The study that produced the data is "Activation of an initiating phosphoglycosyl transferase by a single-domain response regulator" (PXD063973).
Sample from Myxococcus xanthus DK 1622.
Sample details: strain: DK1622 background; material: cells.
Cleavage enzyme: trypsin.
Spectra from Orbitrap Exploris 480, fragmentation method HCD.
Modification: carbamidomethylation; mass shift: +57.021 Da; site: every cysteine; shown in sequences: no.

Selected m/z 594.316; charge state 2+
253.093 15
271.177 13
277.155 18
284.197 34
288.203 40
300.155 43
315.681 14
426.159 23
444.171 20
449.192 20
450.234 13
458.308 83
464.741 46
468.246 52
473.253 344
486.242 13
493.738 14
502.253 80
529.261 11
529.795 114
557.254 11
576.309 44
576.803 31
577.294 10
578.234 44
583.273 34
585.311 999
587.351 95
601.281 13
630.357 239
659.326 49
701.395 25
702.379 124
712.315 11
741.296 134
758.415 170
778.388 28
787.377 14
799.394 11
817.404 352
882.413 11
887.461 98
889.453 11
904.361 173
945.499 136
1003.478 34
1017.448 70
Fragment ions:
mz,ion
271.177,y2-NH3
288.203,y2
300.155,int EGI
458.308,y4
464.741,y8-NH3++
468.246,b4-H2O
473.253,y8++
529.795,y9++
583.273,b5-H2O
585.311,prec-H2O++
587.351,y5
601.281,b5
702.379,y6
712.315,b6-H2O
799.394,y7-H2O
817.404,y7
882.413,b8-H2O
945.499,y8
Candidates, best first:
- ELKDDEGILR: 99%
Elemental formula: C50H86N14O19; Monoisotopic mass: 1186.6194 Da; Bond coverage: 7 of 9; Species: Myxococcus xanthus; Precursor neutral mass: 1186.617 Da; Residues whose order the peaks leave open: G7-I8, L9-R10
Another precursor seems to contribute: AVIYYENCR/2 at m/z 594.28, with b3 284.197, y3 449.192, y4 578.234, y5 741.296, y6 904.361, y7 1017.448